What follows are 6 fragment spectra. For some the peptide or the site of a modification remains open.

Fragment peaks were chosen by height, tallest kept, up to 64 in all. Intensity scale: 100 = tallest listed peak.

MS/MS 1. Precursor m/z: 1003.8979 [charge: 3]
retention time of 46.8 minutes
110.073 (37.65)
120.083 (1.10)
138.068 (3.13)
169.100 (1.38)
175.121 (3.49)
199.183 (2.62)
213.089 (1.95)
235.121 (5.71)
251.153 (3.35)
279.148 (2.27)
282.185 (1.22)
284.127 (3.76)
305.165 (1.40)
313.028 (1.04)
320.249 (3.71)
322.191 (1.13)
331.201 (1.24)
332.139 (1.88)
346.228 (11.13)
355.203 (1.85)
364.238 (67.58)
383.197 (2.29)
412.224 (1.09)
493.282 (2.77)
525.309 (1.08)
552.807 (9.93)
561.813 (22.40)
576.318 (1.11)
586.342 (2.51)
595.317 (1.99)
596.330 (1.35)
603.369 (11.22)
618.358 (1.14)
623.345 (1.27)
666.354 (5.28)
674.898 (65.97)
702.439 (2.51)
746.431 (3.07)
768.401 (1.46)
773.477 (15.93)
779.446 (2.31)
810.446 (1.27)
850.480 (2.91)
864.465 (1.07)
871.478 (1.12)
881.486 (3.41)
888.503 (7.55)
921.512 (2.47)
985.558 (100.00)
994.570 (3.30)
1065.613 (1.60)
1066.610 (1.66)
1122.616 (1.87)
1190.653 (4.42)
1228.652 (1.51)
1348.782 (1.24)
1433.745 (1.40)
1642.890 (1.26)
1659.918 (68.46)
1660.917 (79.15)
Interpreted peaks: y5 (595.317); y6 (666.354); y7 (779.446); y8 (850.480); y9 (921.512); y12 (1190.653); y14 (1433.745); y16 (1659.918); y16-NH3 (1642.890); y16 isotope (1660.917)
Leading candidate: (+43.01)-KDAGVIAGLNVLRIINEPTAAAIAYGLDK
Posterior probability: 0.90
Close rivals: none close
Modifications: carbamylation on the N-terminus | Precursor error: +2.0 ppm | Intensity explained: 28% | From protein: Heat shock 70 kDa protein 1-like (HSPA1L, P34931) | Precursor neutral mass: 3008.672 Da

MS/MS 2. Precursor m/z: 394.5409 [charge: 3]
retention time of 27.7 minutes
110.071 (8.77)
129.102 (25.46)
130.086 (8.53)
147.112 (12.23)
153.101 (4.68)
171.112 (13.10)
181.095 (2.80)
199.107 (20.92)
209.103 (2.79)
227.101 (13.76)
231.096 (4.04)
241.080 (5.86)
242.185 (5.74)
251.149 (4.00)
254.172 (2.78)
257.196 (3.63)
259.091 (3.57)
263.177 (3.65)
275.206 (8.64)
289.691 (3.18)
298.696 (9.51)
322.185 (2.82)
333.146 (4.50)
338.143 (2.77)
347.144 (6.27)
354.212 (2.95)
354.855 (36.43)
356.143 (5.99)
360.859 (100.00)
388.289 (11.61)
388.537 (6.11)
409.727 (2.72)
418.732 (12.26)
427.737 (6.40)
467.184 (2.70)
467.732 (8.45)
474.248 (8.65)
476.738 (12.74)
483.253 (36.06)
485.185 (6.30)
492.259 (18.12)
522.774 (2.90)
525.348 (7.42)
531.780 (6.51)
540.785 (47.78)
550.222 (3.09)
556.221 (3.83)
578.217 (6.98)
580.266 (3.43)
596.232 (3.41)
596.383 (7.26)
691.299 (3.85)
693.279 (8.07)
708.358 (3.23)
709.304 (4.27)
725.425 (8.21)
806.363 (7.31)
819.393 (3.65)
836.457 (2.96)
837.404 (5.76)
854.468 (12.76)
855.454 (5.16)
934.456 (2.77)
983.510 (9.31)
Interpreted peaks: y1 (147.112); y2 (275.206); y3 (388.289); y4 (525.348); y4++ (263.177); y5 (596.383); y5++ (298.696); y6 (725.425); y7 (854.468); y7++ (427.737); y8 (983.510); y8++ (492.259); y9++ (540.785); y9+++ (360.859); b2 (199.107); y1-H2O (129.102); y1-NH3 (130.086); y2-H2O (257.196); y6-H2O++ (354.212); y7-H2O (836.457); y7-H2O++ (418.732); y8-H2O++ (483.253); y9-H2O++ (531.780); b2-H2O (181.095); a2 (171.112); precursor-H2O+++ (388.537); internal AH (209.103); internal PE (227.101); internal EE-CO (231.096); internal EE-H2O (241.080); internal LK (242.185); internal HL (251.149); internal EE (259.091); internal AHL (322.185); internal EAH (338.143); internal PEE (356.143); internal EEAH (467.184); internal PEEE (485.185); internal PEEEA (556.221); internal PEEEAH (693.279); Imm-H (110.071)
Leading candidate: TPEEEAHLKK
Posterior probability: 0.99
Close rivals: none close
Modifications: none | Precursor error: -6.7 ppm | Intensity explained: 77% | From protein: L-lactate dehydrogenase A-like 6B (LDHAL6B, Q9BYZ2) | Precursor neutral mass: 1180.601 Da

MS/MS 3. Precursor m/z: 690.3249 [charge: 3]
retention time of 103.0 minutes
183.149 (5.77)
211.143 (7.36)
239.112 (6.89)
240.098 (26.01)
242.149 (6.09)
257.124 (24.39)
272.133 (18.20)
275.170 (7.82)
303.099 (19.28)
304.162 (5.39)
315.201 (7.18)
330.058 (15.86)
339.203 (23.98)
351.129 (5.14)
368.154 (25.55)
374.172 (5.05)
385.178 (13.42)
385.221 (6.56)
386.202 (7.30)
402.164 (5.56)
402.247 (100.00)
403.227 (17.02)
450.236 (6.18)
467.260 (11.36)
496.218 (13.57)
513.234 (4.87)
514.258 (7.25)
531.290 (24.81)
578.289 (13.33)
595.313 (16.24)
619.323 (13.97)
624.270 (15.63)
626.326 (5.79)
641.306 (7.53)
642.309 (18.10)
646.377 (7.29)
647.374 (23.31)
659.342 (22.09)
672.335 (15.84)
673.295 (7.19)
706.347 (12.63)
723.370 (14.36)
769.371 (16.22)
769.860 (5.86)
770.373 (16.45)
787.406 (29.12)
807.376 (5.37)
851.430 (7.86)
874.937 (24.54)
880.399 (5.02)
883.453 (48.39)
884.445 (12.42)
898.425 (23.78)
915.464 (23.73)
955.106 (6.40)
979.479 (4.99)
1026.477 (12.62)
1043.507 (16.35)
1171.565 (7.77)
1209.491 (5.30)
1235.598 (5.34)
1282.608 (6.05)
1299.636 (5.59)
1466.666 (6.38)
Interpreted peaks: y2 (275.170); y3 (403.227); y4 (531.290); y5 (659.342); y6 (787.406); y7 (915.464); y8 (1043.507); y9 (1171.565); y10 (1299.636); b2 (257.124); b3 (385.178); b4 (513.234); b5 (641.306); b6 (769.371); y3-H2O (385.221); y3-NH3 (386.202); y4-NH3 (514.258); y5-NH3 (642.309); y6-NH3 (770.373); y7-NH3 (898.425); y8-NH3 (1026.477); y10-NH3 (1282.608); y12-NH3++ (769.860); b2-H2O (239.112); b2-NH3 (240.098); b3-NH3 (368.154); b4-NH3 (496.218); b5-NH3 (624.270); b7-NH3 (880.399)
Leading candidate: QQQQQQQQQQQQQQQK via the M+1 peak
Posterior probability: 0.60
Close rivals: QQQQQQ(+0.98)QQQQQQQQQK [0.25]
Precursor neutral mass: 2067.953 Da (M+1 peak)

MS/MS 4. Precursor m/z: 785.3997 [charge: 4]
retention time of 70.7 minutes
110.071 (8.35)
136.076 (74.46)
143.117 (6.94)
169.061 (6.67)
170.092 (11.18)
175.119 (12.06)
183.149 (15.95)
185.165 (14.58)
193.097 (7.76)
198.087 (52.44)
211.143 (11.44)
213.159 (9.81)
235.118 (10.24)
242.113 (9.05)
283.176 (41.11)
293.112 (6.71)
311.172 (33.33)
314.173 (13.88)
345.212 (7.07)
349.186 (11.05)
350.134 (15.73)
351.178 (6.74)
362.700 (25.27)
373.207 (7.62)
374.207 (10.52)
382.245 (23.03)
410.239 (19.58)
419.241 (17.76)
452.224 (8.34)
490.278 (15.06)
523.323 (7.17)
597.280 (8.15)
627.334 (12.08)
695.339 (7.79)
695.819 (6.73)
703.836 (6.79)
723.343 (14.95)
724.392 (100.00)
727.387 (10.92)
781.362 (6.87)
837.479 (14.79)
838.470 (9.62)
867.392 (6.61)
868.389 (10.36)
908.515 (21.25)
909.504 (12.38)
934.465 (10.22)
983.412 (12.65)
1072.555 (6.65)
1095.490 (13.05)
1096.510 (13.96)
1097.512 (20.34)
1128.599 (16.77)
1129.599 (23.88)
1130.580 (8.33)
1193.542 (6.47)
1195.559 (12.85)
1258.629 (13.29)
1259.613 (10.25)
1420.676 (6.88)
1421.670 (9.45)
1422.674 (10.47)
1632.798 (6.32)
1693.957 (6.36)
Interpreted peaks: y1 (175.119); y3 (419.241); y4 (490.278); y5 (627.334); y5++ (314.173); y6 (724.392); y6++ (362.700); y7 (837.479); y8 (908.515); y10 (1128.599); y12 (1420.676); internal NVP (311.172); internal YEG (350.134); internal HNV (351.178); internal PIY (374.207); internal VTHN (452.224); Imm-H (110.071); Imm-Y (136.076); y12 isotope (1421.670); y12 2nd isotope (1422.674)
Leading candidate: (+43.01)-TGIVLDSGDGVTHNVPIYEGYALPHAIMR
Posterior probability: 0.90
Close rivals: none close
Modifications: carbamylation on the N-terminus | Precursor error: +3.0 ppm | Intensity explained: 44% | Precursor neutral mass: 3137.570 Da

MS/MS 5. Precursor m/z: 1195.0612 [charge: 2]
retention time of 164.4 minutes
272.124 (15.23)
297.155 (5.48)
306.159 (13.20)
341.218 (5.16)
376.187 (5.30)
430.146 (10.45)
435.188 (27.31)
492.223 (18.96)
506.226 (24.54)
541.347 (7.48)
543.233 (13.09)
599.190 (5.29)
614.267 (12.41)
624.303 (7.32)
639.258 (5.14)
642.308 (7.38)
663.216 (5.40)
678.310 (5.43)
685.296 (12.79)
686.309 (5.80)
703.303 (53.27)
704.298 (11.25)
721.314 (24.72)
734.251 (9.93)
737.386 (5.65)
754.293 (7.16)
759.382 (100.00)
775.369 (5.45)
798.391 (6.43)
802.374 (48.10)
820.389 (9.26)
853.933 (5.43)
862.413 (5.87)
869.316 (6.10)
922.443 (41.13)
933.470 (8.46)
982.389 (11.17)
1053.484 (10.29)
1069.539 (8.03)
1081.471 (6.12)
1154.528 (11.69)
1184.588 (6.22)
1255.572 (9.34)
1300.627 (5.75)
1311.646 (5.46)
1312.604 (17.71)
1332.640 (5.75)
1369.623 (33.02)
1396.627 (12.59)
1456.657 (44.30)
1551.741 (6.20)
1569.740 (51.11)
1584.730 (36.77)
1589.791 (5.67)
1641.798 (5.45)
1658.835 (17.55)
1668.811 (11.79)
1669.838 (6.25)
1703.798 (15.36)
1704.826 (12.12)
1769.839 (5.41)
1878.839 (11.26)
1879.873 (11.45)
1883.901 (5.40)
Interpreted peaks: y2 (306.159); y4 (492.223); y7 (759.382); y8 (922.443); y9 (1053.484); y10 (1154.528); y11 (1255.572); y12 (1312.604); y13 (1369.623); y14 (1456.657); y15 (1569.740); y16 (1668.811); y18 (1883.901); b2 (272.124); b3 (435.188); b4 (506.226); b6 (721.314); b7 (820.389); b8 (933.470); y15-H2O (1551.741); b6-H2O (703.303); b7-H2O (802.374); b18-H2O (1879.873)
Leading candidate: (+43.01)-DLYANTVLSGGTTMYPGIADRM
Posterior probability: 0.99
Close rivals: none close
Modifications: carbamylation on the N-terminus | Precursor error: -0.5 ppm | Intensity explained: 63% | Precursor neutral mass: 2388.108 Da

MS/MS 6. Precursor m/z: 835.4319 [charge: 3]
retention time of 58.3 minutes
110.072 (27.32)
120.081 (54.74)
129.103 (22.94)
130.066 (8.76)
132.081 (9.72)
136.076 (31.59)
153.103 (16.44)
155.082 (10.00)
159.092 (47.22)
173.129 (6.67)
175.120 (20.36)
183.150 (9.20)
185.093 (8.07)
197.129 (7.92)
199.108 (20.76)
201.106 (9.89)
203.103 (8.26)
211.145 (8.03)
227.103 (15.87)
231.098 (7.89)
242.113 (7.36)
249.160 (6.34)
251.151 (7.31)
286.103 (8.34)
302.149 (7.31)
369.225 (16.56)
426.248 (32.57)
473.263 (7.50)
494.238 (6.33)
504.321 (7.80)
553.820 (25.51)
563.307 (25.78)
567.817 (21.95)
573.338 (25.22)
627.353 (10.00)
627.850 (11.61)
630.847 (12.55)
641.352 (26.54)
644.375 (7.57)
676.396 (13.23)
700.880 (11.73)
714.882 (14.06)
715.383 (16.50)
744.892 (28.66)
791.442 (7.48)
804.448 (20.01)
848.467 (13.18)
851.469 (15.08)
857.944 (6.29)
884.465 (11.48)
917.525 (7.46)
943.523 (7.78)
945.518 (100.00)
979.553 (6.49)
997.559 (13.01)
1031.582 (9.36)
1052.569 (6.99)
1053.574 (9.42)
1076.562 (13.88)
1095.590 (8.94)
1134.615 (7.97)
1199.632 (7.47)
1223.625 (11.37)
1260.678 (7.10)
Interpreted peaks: y1 (175.120); y5 (573.338); y6 (644.375); y7 (791.442); y8 (848.467); y9 (945.518); y9++ (473.263); y10 (1076.562); y11 (1223.625); y6-NH3 (627.353); internal PGF (302.149); Imm-H (110.072); Imm-F (120.081)
Leading candidate: (+42.01)-NMVPFPRLHFFMPGFAPLTSR
Posterior probability: 0.90
Close rivals: none close
Modifications: acetylation on the N-terminus | Precursor error: +3.3 ppm | Intensity explained: 31% | Precursor neutral mass: 2503.274 Da

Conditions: Origin (species): Homo sapiens. MS/MS fragmentation: HCD.